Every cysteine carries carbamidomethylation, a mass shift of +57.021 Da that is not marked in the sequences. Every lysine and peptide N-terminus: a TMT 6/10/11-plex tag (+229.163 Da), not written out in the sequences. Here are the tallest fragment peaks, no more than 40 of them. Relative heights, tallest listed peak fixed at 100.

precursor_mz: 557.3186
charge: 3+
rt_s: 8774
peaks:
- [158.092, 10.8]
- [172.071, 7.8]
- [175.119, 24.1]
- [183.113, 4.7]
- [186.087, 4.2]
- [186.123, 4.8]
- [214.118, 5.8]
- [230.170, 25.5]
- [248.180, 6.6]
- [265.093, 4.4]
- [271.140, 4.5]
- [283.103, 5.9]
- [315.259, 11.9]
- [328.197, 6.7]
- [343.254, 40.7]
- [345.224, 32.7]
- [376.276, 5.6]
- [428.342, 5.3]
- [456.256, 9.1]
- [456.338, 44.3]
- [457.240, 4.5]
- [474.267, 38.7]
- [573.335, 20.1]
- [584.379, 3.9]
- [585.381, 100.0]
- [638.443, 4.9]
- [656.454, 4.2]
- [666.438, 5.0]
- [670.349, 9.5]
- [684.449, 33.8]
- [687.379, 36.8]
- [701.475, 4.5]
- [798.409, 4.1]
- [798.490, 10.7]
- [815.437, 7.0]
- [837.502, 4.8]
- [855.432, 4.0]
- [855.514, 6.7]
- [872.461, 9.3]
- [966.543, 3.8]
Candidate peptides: {"LIEVNGQNVEGLR": "secure, 99%"}
Formula: C69[13C]4H125N20[15N]O23; Calculated mass: 1668.9362 Da; Precursor mass error: -1.3 ppm; Explained intensity: 93%; Backbone bonds with an ion: 11 of 12; Source protein: Na(+)/H(+) exchange regulatory cofactor NHE-RF2 (NHERF2, Q15599); Protein positions: 196-208; Protein's organism: Homo sapiens; Precursor neutral mass: 1668.934 Da
Labelled peaks:
m/z 158.09: y1-NH3
m/z 172.07: internal NG
m/z 175.12: y1
m/z 186.09: internal GQ
m/z 186.12: internal VN-CO
m/z 214.12: internal VN
m/z 230.17: tag ion
m/z 271.14: internal VNG
m/z 315.26: a1
m/z 328.20: y3-NH3
m/z 343.25: b1
m/z 345.22: y3
m/z 428.34: a2
m/z 456.26: y4-H2O
m/z 456.34: b2
m/z 457.24: y4-NH3
m/z 474.27: y4
m/z 573.34: y5
m/z 585.38: b3
m/z 656.45: a4
m/z 666.44: b4-H2O
m/z 670.35: y6-NH3
m/z 684.45: b4
m/z 687.38: y6
m/z 798.41: y7-NH3
m/z 798.49: b5
m/z 815.44: y7
m/z 837.50: b6-H2O
m/z 855.43: y8-NH3
m/z 855.51: b6
m/z 872.46: y8
m/z 966.54: b7-NH3

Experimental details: Sample: Homo sapiens. Experimental condition: material: lung tissue; clinical group: never-smoker lung adenocarcinoma without EGFR or ALK alteration; extract: tryptic peptides, high-pH reversed-phase fraction, global proteome; fraction: 17. The proteins underwent trypsin digestion. Fragmentation: HCD; instrument: Q Exactive.